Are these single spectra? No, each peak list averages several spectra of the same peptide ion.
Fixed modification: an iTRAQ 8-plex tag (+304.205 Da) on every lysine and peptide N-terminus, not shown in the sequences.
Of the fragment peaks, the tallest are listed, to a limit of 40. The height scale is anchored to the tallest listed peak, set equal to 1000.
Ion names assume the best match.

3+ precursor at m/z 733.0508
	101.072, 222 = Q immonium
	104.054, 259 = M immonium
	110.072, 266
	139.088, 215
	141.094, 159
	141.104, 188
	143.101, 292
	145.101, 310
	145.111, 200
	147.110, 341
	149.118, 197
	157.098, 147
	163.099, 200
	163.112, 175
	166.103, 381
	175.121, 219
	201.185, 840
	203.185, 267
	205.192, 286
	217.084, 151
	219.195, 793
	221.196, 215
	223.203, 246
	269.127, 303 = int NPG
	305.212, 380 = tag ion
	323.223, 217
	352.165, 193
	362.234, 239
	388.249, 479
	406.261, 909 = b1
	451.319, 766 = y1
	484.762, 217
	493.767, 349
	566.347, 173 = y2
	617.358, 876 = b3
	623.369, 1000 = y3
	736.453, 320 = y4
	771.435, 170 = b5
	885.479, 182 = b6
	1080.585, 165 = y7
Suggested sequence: TPNPGNTMSEQLGDK (prob. 99%)
Modifications: only the fixed ones
Calculated mass: 2196.1306 Da
Matched intensity: 42%
Bonds covered: 9 of 14

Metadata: Organism of origin: Escherichia coli. These are HCD spectra.